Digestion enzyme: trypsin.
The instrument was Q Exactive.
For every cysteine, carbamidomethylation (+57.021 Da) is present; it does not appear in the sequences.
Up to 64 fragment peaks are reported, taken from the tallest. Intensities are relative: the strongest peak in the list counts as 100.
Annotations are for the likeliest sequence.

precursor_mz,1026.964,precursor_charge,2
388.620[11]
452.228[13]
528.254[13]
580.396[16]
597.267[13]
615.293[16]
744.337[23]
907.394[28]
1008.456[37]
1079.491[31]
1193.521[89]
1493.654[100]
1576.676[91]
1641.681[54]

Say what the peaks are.
452.228 [y3], 615.293 [y4], 744.337 [y5], 907.394 [y6], 1008.456 [y7], 1079.491 [y8], 1193.521 [y9], 597.267 [y9^2], 1493.654 [y11]

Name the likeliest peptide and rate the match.
DALIM[+15.9949]NWNATYEYYNR [99%]

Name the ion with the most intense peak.
mz=1493.654; ion=y11; description=the last 11 residues (NWNATYEYYNR), charge 1+

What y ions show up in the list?
y3, y4, y5, y6, y7, y8, y9 and y11.